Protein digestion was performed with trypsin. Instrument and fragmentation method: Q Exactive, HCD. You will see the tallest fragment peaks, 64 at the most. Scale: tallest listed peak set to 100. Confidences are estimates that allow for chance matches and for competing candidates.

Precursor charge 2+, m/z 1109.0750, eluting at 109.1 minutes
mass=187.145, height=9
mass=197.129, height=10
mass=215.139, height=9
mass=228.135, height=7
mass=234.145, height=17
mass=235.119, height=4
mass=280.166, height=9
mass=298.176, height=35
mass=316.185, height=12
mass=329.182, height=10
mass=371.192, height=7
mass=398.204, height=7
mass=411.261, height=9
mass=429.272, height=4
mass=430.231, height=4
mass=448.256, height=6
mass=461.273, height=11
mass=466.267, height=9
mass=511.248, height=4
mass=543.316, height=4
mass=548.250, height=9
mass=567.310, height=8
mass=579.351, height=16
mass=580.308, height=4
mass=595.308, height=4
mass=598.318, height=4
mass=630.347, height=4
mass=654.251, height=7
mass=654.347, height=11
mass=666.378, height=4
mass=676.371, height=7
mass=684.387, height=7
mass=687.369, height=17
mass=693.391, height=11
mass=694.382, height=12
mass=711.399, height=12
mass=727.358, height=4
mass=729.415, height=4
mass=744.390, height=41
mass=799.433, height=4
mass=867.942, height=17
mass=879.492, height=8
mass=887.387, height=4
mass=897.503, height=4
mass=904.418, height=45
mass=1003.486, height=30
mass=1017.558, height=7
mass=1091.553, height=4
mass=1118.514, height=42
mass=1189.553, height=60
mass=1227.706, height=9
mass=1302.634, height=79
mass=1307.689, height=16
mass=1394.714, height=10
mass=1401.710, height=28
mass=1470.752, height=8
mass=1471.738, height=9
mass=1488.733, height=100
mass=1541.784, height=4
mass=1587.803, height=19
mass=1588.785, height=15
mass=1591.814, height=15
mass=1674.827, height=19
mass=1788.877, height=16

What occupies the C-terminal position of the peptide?
Residue: lysine (K).

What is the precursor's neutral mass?
With 1.00728 as the proton mass, (m/z − 1.00728) × 2 = 2216.135 Da.

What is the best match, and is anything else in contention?
LTTLNSVSVLADVC[Carbamidomethyl]GPENISK
Conf.: 0.99

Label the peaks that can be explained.
y14 (1488.733); y12 (1302.634); y11 (1189.553); y8 (904.418); y10 (1118.514); y7 (744.390); b3-H2O (298.176); y9 (1003.486); y13 (1401.710); y15 (1587.803); y16 (1674.827); y2 (234.145); y6 (687.369); y17 (1788.877); b7-H2O (711.399); b3 (316.185); y4 (461.273); int TLN (329.182); b2-H2O (197.129); b4-H2O (411.261); a2 (187.145); b2 (215.139); int LN (228.135); b9-H2O (897.503); int TTLN (430.231); b4 (429.272); b5 (543.316); y8-NH3 (887.387); y7-NH3 (727.358); b6 (630.347); b7 (729.415)